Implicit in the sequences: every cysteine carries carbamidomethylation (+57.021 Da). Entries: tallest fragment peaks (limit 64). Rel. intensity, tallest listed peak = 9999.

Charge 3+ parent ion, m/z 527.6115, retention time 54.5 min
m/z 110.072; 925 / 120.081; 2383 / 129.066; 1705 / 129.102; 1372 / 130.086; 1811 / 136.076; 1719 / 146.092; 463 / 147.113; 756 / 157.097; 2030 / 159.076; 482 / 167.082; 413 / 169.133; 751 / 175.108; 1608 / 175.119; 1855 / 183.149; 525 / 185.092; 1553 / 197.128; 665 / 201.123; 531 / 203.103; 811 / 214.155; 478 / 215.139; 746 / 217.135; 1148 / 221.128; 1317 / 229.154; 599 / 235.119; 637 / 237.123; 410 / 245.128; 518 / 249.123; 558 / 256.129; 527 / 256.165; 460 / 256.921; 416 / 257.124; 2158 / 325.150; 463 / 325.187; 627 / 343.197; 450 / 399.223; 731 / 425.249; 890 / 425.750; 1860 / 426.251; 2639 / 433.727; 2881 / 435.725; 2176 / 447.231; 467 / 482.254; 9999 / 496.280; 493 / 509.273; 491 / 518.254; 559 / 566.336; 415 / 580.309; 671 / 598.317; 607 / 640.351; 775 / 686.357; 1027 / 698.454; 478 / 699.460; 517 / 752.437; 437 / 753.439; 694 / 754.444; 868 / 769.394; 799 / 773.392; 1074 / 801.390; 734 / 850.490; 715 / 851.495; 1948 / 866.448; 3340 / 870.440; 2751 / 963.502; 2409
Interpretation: GAQLTFPPETQHVR
Confidence: near certain
Elemental formula: C70H109N21O21; Theoretical neutral mass: 1579.8107 Da; Intensity explained: 39%; Bond coverage: 7 of 13; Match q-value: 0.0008; Precursor neutral mass: 1579.813 Da; Order taken from the database: G1-A2, L4-F6, T10-V13
Assigned peaks:
110.072 imm(H)
120.081 imm(F)
129.066 b2
175.119 y1
257.124 b3
325.187 int. QLT-H2O
343.197 int. QLT
433.727 y7²⁺
482.254 y8²⁺
640.351 y5
769.394 y6
866.448 y7
963.502 y8

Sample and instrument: Sample: Phaffia rhodozyma. Sample conditions: strain: CBS 6938; genotype: wild type; material: cells; time: 12 h culture; extract: K-ε-GG ubiquitin remnant peptide enrichment. Peptides were generated by digestion with trypsin. Fragment spectra were generated by HCD and measured on Q Exactive HF-X.